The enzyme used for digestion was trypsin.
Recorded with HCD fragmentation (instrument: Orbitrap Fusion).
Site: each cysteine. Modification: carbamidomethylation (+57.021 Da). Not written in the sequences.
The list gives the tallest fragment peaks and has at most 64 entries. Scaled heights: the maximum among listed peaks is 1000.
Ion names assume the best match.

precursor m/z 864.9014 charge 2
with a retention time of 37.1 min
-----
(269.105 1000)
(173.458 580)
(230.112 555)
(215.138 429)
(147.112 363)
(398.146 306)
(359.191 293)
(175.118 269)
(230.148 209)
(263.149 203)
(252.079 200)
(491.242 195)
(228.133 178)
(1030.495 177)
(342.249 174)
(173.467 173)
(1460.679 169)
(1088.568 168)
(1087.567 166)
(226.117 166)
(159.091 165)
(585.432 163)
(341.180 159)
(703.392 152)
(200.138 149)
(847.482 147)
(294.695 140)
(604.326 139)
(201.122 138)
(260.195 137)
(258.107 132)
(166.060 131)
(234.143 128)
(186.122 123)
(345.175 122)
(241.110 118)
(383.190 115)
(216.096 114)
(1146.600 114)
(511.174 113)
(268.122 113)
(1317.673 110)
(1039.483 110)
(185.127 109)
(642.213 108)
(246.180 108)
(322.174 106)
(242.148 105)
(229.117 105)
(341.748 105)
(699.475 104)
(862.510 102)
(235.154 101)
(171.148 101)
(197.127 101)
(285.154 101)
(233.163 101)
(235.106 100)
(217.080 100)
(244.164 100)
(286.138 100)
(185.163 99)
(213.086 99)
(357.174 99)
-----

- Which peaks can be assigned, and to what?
  y1 (147.112) | y2 (234.143) | y4 (491.242) | y5 (604.326) | y6 (703.392) | y9 (1087.567) | y12 (1460.679) | b2 (269.105) | b3 (398.146) | b5 (642.213) | y3-NH3 (345.175) | a2 (241.110) | internal HEED (511.174) | imm(W) (159.091) | y9 iso1 (1088.568)

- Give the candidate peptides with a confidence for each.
  * MHEEDPTWVIEQSK (prob. 0.99)